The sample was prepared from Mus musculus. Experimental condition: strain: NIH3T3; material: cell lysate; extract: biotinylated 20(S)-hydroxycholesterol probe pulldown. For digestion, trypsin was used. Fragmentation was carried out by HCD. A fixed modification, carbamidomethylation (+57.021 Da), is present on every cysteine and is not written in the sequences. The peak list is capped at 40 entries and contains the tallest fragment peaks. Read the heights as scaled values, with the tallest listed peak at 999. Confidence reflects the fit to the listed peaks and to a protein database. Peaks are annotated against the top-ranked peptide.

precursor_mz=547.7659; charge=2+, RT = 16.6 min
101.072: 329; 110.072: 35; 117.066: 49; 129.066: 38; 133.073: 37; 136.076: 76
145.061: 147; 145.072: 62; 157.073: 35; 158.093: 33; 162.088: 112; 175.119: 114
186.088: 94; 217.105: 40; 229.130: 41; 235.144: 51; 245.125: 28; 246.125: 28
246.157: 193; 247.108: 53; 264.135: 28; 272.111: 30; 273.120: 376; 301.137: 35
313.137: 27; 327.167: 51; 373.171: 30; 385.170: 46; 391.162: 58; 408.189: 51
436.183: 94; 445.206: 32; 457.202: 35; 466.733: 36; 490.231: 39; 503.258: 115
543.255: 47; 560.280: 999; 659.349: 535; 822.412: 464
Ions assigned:
- 175.119: y1
- 246.157: y2
- 503.258: y5
- 560.280: y6
- 659.349: y7
- 822.412: y8
- 145.061: b2
- 273.120: b3
- 436.183: b4
- 158.093: y1-NH3
- 229.130: y2-NH3
- 543.255: y6-NH3
- 466.733: y9-H2O 2+
- 117.066: a2
- 245.125: a3
- 408.189: a4
- 129.066: internal-GA
- 186.088: internal-GQ
- 101.072: immonium Q
- 136.076: immonium Y
ID: SGQYVGGAEAR [99%]
Mods: none | Elemental formula: C45H71N15O17 | Theoretical neutral mass: 1093.5152 Da | Precursor mass error: +1.8 ppm | Explained intensity: 82% | Backbone bonds with an ion: 7 of 10 | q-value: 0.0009 | Protein match: Streptavidin (P22629) | Position in protein: 117-127 | Taxon: Streptomyces avidinii | Observed mass: 1093.517 Da | Cleavage: one end was not made by the enzyme | Order not fixed by the main ion series: S1-G2, G7-E9